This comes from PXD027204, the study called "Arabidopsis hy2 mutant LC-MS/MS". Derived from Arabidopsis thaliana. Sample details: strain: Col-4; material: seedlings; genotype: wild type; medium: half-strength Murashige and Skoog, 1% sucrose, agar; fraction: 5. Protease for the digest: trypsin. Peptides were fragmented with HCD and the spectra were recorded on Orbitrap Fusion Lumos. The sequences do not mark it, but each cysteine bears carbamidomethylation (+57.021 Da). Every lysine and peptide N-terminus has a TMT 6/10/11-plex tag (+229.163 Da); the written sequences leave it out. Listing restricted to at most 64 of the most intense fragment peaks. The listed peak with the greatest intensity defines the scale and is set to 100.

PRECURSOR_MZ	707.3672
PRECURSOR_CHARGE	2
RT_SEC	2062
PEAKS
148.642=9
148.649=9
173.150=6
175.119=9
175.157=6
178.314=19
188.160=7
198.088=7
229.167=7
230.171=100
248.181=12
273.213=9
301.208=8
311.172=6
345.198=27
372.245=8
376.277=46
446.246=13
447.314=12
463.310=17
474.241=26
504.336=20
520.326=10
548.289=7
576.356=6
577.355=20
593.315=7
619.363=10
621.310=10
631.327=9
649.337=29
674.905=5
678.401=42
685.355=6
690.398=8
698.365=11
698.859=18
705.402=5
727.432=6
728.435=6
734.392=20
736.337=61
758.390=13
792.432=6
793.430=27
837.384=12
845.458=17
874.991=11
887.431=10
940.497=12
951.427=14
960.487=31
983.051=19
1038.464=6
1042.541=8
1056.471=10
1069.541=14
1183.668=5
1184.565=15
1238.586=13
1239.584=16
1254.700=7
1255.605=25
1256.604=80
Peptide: DEFDTNSK [confident, 99%]
Modifications: only the fixed ones
Error: +0.7 ppm
Cleavages seen: 7 of 7
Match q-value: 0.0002
Neutral mass: 1412.720 Da
Residues the ladder does not order: none
Ion assignments: 376.277 is y1+ | 463.310 is y2+ | 577.355 is y3+ | 678.401 is y4+ | 793.430 is y5+ | 940.497 is y6+ | 1069.541 is y7+ | 345.198 is b1+ | 474.241 is b2+ | 621.310 is b3+ | 736.337 is b4+ | 837.384 is b5+ | 951.427 is b6+ | 1038.464 is b7+ | 446.246 is a2+ | 593.315 is a3+ | 698.365 is p-H2O++ | 698.859 is p-NH3++ | 230.171 is tag ion